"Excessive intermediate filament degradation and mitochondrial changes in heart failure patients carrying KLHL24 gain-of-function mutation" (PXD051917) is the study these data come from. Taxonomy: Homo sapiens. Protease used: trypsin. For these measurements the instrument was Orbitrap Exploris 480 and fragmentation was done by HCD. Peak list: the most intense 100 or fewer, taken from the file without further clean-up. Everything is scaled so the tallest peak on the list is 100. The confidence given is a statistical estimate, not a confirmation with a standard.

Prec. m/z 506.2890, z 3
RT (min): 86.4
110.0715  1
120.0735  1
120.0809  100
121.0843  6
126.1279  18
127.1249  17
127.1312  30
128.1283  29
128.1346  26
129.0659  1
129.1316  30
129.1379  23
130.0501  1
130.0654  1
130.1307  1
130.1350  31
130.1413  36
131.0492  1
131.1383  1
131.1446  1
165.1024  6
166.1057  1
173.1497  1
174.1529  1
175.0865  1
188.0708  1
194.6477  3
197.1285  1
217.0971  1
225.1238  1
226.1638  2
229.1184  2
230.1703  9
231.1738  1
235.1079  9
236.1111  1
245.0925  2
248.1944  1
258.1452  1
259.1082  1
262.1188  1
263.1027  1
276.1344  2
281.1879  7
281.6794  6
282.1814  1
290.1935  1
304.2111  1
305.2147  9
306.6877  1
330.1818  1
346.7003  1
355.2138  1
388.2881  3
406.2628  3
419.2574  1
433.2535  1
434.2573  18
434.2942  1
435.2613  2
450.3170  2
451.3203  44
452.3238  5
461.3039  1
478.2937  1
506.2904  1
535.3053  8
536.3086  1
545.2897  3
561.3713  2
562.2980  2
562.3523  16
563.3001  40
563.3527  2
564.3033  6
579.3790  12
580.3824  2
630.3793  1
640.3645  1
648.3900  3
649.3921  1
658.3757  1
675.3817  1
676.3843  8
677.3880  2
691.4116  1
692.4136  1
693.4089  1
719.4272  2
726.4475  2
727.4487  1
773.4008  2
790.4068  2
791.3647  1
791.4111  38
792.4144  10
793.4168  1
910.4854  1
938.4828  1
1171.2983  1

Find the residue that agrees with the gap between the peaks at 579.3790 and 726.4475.
A residue mass of 147.0684, that of phenylalanine (F), matches the observed gap of 147.0685.

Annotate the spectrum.
120.0809: imm(F), 121.0843: imm(F) 13C, 126.1279: reporter ion, 127.1249: reporter ion, 127.1312: reporter ion, 128.1283: reporter ion, 128.1346: reporter ion, 129.1316: reporter ion, 129.1379: reporter ion, 130.1307: reporter ion, 130.1350: reporter ion, 130.1413: reporter ion, 131.1383: reporter ion, 131.1446: reporter ion, 226.1638: y1++, 229.1184: internal LD, 235.1079: internal DF-CO, 236.1111: internal DF-CO 13C, 263.1027: internal DF, 276.1344: internal FQ, 281.6794: y2-NH3++, 282.1814: y2-NH3++ 13C, 290.1935: y2++, 305.2147: intact tag, 355.2138: y3-NH3++, 406.2628: a1, 434.2573: b1, 434.2942: y1-NH3, 435.2613: b1 13C, 451.3203: y1, 452.3238: y1 13C, 506.2904: prec+++, 535.3053: a2, 536.3086: a2 13C, 545.2897: b2-H2O, 561.3713: y2-H2O, 562.3523: y2-NH3, 563.3001: b2, 563.3527: y2-NH3 13C, 564.3033: b2 13C, 579.3790: y2, 580.3824: y2 13C, 648.3900: a3, 649.3921: a3 13C, 658.3757: b3-H2O, 676.3843: b3, 677.3880: b3 13C, 726.4475: y3, 727.4487: y3 13C, 773.4008: b4-H2O, 791.4111: b4, 792.4144: b4 13C, 793.4168: b4 13C2, 910.4854: a5, 938.4828: b5

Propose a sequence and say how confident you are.
(+304.21)-EELDFQK(+304.21)
Conf.: 99%

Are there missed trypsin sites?
It has none.

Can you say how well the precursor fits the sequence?
Error +1.4 ppm vs. calculated m/z 506.2883.

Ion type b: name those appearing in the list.
b1, b2, b3, b4 and b5.